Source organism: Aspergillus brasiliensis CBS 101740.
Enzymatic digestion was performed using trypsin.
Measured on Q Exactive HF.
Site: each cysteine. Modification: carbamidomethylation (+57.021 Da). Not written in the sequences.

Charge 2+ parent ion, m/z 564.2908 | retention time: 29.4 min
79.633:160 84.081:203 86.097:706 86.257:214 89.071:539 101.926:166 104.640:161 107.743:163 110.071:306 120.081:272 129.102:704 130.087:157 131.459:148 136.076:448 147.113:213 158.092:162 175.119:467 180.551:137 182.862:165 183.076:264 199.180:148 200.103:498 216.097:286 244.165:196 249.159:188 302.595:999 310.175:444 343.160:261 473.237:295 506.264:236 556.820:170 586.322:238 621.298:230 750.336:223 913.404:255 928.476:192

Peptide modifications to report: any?
None.

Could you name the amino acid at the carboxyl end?
K = lysine.

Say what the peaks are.
147.113 = y1 +K, 310.175 = y2 +Y, 473.237 = y3 +Y, 586.322 = y4 +L, 928.476 = y7 +NEV, 200.103 = b2 +AQ, 129.102 = y1-H2O, 130.087 = y1-NH3, 183.076 = b2-NH3, 343.160 = int. NEV, 84.081 = Imm-K-NH3, 86.097 = Imm-L/I, 136.076 = Imm-Y

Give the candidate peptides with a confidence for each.
AQNEVLYYK - 0.99

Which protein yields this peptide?
Malic enzyme (ASPBRDRAFT_137776, A0A1L9U4N2), residues 92 to 100.

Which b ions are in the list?
b2.

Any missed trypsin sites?
Count: 0.